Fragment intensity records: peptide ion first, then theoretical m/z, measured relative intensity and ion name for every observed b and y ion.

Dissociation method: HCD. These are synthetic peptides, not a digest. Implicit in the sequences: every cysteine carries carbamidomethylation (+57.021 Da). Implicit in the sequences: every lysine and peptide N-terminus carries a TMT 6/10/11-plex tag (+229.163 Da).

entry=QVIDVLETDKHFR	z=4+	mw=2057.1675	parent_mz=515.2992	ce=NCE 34
Peak m/z	norm. int.	Ion
120.081	0.04	imm(F)
175.119	0.14	y1
230.127	0.02	y3++
322.187	0.01	y2
344.864	0.01	y6+++
358.229	0.41	b1
408.756	0.32	y4++
425.573	0.05	y8+++
457.297	0.84	b2
459.246	0.03	y3
466.269	0.05	y5++
516.793	0.48	y6++
570.381	0.13	b3
581.314	1.00	y7++
637.856	0.89	y8++
685.408	1.00	b4
687.391	0.30	y9++
744.904	0.61	y10++
784.477	0.31	b5
801.446	0.02	y11++
897.561	0.02	b6

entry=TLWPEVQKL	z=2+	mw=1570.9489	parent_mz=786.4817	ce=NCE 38
Peak m/z	norm. int.	Ion
331.218	0.62	b1
444.302	0.98	b2
471.795	0.05	y6++
489.360	0.22	y2
617.418	0.21	y3
630.381	0.65	b3
716.487	0.20	y4
720.934	0.11	b8++
727.434	0.02	b4
845.529	0.08	y5
856.477	0.13	b5
942.582	1.00	y6
955.545	0.07	b6
1083.604	0.05	b7
1128.661	0.22	y7
1241.745	0.08	y8

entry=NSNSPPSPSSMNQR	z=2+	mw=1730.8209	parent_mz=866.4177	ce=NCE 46
Peak m/z	norm. int.	Ion
175.119	0.69	y1
303.178	0.22	y2
344.213	0.94	b1
417.220	0.15	y3
431.245	0.76	b2
545.288	1.00	b3
548.261	0.11	y4
632.320	0.87	b4
635.293	0.15	y5
722.325	0.07	y6
729.373	0.07	b5
819.378	0.36	y7
906.410	0.11	y8
913.458	0.11	b7
1003.463	0.26	y9
1100.515	0.34	y10
1187.547	0.06	y11

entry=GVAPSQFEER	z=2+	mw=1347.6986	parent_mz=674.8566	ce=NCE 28
Peak m/z	norm. int.	Ion
175.119	0.62	y1
287.192	0.17	b1
304.162	1.00	y2
386.260	0.48	b2
457.297	0.74	b3
580.273	0.05	y4
641.382	0.11	b5
769.441	0.28	b6
892.416	0.39	y7
916.509	0.15	b7
963.453	0.27	y8
1045.552	0.44	b8
1062.521	0.07	y9
1174.594	0.18	b9

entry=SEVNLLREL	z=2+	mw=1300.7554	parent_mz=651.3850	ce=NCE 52
Peak m/z	norm. int.	Ion
132.102	0.08	y1
317.202	0.28	b1
417.246	0.10	y3
446.245	1.00	b2
530.330	0.07	y4
545.313	0.51	b3
643.414	0.02	y5
659.356	0.68	b4
772.440	0.06	b5
856.525	0.02	y7
885.524	0.01	b6

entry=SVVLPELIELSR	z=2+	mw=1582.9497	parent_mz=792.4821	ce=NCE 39
Peak m/z	norm. int.	Ion
175.119	0.37	y1
262.151	0.09	y2
317.202	0.66	b1
375.235	0.35	y3
416.271	0.79	b2
478.774	0.01	y8++
504.278	0.07	y4
515.339	1.00	b3
617.362	0.05	y5
628.423	0.86	b4
725.476	0.01	b5
730.446	0.21	y6
854.518	0.31	b6
859.488	0.04	y7
956.541	0.55	y8
967.603	0.18	b7
1069.625	0.21	y9
1080.687	0.05	b8
1168.694	0.19	y10
1209.729	0.05	b9
1267.762	0.09	y11
1409.845	0.03	b11

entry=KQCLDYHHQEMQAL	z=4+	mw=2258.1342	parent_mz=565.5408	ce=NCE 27
Peak m/z	norm. int.	Ion
132.102	0.46	y1
203.139	0.28	y2
294.218	0.02	b1++
331.198	0.01	y3
438.262	0.02	b3++
494.804	0.01	b4++
514.275	0.06	b8+++
552.318	0.31	b5++
556.961	0.26	b9+++
599.975	0.75	b10+++
633.849	0.04	b6++
643.655	0.67	b11+++
686.341	1.00	b12+++
702.379	0.15	b7++
710.020	0.43	b13+++
770.908	0.07	b8++
834.938	0.01	b9++
964.979	0.02	b11++

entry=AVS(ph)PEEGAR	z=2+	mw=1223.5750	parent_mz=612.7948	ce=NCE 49
Peak m/z	norm. int.	Ion
175.119	0.89	y1
246.156	0.06	y2
301.207	1.00	b1
303.178	0.63	y3
400.276	0.40	b2
432.220	0.39	y4
561.263	0.05	y5
658.315	0.32	y6